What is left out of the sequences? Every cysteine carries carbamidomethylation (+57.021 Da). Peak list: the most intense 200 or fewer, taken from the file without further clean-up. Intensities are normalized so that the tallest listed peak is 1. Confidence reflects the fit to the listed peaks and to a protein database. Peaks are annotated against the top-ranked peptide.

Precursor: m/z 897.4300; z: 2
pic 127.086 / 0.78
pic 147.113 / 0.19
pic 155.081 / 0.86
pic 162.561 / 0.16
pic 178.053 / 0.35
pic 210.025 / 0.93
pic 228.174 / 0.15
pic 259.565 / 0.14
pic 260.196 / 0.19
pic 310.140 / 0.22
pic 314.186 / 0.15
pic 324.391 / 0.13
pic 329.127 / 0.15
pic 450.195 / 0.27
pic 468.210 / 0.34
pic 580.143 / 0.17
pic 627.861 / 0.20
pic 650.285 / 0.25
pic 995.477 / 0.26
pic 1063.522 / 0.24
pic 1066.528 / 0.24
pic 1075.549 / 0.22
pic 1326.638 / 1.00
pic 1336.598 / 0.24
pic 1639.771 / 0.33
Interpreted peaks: 127.086 is a(2), 147.113 is y(1), 155.081 is b(2), 260.196 is y(2), 310.140 is internal PPD, 450.195 is b(5)-18, 468.210 is b(5), 995.477 is y(9), 1066.528 is y(10), 1326.638 is y(12), 1639.771 is y(15)
Peptide call: GPPDTPYAGGMFDLDIK
Estimated probability: 90%
Calculated mass: 1792.8342 Da; Precursor error: +6.3 ppm; Matched intensity: 57%; Cleavages seen: 6 of 16; Precursor neutral mass: 1792.845 Da

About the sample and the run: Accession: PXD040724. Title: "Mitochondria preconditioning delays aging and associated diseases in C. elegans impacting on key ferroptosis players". Sample: Caenorhabditis elegans. Conditions of this sample: material: whole worms; extract: tryptic digest of worm lysate. Proteins were digested with trypsin. Data acquired on Q Exactive.